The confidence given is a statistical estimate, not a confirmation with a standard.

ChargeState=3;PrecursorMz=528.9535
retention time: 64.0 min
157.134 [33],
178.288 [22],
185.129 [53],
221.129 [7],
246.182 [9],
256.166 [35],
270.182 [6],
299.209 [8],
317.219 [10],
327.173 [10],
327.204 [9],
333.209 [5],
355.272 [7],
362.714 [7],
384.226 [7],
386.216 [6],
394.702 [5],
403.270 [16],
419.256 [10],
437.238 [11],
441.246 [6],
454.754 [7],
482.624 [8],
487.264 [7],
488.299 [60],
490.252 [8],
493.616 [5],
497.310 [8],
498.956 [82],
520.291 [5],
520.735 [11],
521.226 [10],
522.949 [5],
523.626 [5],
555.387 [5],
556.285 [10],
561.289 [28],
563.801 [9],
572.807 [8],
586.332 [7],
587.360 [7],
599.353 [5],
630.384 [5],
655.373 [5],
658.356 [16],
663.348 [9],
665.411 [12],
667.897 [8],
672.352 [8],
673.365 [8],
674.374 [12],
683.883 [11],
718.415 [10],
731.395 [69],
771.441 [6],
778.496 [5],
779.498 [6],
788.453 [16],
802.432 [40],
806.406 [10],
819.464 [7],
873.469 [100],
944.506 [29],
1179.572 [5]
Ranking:
#1 AAINAPMQGTAADIIK (probable)
Mods: none
Molecular formula: C68H117N19O22S
Calculated monoisotopic mass: 1583.8341 Da
Error: +2.9 ppm
Share of listed intensity explained: 11%
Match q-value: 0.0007
Organism: Escherichia coli
Neutral mass: 1583.839 Da
Order not shown by the fragments: A1-I3, N4-A5, P6-Q8, G9-T10, A11-K16
Peak labels: b3 (256.166), y8 (788.453), y11-H2O^2 (563.801), y11^2 (572.807), y3-H2O (355.272), b5 (441.246), y8-NH3^2 (386.216), y6 (630.384), b6-H2O (520.291), precursor-H2O^3 (522.949)

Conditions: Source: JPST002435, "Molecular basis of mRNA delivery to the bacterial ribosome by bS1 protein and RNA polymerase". Sample from Escherichia coli. Enzymatic digestion was performed using trypsin. Peptides were fragmented with HCD and the spectra were recorded on Orbitrap Fusion Lumos.